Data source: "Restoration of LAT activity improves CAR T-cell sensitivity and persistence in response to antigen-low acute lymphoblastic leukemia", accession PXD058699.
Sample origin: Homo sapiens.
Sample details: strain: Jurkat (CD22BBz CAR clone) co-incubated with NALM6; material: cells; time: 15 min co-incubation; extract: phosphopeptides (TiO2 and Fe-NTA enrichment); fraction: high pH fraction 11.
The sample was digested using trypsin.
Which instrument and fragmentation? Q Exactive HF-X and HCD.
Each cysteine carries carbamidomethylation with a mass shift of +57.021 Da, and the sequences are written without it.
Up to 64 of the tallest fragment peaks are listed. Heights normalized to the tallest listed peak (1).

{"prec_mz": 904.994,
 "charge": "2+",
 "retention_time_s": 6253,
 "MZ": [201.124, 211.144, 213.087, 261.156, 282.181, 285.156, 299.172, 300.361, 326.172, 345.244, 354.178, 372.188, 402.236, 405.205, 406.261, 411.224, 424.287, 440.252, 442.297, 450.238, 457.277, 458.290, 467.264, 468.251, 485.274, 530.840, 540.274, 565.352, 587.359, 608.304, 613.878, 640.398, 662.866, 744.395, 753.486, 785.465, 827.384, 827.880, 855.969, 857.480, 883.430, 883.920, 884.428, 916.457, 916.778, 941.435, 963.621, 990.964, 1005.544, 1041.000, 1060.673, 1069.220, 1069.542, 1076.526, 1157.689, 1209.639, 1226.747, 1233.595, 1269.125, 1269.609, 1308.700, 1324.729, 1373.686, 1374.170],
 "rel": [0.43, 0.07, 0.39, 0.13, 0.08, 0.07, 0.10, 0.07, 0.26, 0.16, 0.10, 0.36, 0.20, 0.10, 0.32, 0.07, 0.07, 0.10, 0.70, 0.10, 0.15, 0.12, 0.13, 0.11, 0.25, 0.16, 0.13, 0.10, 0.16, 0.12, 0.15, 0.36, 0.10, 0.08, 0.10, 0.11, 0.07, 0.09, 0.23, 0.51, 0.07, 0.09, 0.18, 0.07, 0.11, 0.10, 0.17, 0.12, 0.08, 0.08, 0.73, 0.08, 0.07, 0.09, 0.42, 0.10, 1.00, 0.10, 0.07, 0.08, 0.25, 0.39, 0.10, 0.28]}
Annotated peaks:
| m/z | ion |
|---|---|
| 345.244 | y3 +PPK(+4) |
| 442.297 | y4 +P |
| 640.398 | y6 +PT |
| 753.486 | y7 +L |
| 963.621 | y9 +PL |
| 1060.673 | y10 +P |
| 530.840 | y10++ |
| 1324.729 | y12 +PS(ph) |
| 662.866 | y12++ |
| 372.188 | b4 |
| 485.274 | b5 +L |
| 424.287 | y4-H2O |
| 565.352 | y11-H3PO4++ |
| 1226.747 | y12-H3PO4 |
| 613.878 | y12-H3PO4++ |
| 354.178 | b4-H2O |
| 467.264 | b5-H2O |
| 468.251 | b5-NH3 |
| 457.277 | a5 |
| 211.144 | internal LP |
| 285.156 | internal VGQ |
| 299.172 | internal GQL |
Ranked matches:
#1 SVGQLPS(ph)PPLLPTPPPK(+4)	strong
Elemental formula: C81H130[2H]4N19O25P
Intensity explained: 46%
Source protein: Phosphatase and actin regulator 3 (PHACTR3, Q96KR7)
Species: Homo sapiens
Observed mass: 1807.973 Da